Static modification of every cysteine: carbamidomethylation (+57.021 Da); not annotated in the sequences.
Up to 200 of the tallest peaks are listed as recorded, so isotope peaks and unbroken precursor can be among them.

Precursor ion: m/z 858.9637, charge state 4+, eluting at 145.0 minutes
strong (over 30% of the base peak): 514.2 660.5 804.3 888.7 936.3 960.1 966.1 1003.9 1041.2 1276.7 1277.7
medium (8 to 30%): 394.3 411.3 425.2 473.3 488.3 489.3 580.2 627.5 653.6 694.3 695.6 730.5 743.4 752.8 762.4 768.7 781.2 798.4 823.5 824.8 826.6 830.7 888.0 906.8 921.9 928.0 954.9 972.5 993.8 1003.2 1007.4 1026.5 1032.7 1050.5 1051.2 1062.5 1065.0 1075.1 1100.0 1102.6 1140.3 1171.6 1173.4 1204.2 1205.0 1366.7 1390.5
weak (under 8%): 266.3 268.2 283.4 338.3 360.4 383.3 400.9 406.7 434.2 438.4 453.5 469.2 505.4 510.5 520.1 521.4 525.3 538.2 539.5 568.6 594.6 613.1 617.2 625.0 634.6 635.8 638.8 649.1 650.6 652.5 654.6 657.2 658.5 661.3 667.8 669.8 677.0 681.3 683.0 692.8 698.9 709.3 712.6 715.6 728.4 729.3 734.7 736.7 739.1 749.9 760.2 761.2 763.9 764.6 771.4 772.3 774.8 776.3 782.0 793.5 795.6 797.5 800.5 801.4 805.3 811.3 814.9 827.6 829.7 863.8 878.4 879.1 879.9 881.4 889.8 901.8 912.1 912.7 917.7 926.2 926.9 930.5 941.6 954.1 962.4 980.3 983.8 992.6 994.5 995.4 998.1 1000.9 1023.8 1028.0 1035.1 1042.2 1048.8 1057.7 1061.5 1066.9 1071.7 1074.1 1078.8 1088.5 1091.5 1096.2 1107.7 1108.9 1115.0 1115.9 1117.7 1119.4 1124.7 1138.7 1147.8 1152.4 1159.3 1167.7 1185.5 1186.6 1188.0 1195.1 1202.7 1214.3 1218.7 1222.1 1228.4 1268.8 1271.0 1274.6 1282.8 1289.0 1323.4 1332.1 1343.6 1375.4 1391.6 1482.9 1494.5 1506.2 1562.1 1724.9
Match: IPTLLNTQPLLELDYTATDR[Deamidated]HPQALEAAQAK
P(correct): 55%
Could also be: IPTLLNTQPLLELDYTATDRHPQ[Deamidated]ALEAAQAK, probability 15%
Too few site-determining ions to place the modification firmly.
Measured neutral mass: 3431.826 Da
Peak identities (top candidate):
  425.2 b4
  488.3 y5
  514.2 y10(2+)
  652.5 b6
  730.5 y7
  804.3 y15(2+)
  881.4 b8
  936.3 y17(2+)
  966.1 y26(3+)
  993.8 y18(2+)
  1003.9 y27(3+)
  1026.5 y10
  1041.2 y28(3+)
  1050.5 y19(2+)
  1075.1 y29(3+)
  1091.5 b10
  1171.6 y21(2+)
  1204.2 b21(2+)
  1276.7 y23(2+)
  1724.9 b15

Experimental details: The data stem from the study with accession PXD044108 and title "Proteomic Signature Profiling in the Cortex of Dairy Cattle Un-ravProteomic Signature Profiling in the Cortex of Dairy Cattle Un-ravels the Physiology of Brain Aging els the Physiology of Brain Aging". Biological source: Bos taurus. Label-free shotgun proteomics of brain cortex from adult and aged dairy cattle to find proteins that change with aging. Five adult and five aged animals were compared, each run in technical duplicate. Sample details: material: brain cortex; health: healthy; treatment: aged (16-24 years). Proteins were subjected to digestion with trypsin. The instrument in this experiment was LTQ Orbitrap; ions were fragmented by CID. Fragment masses are of low resolution, good to about 0.5 m/z.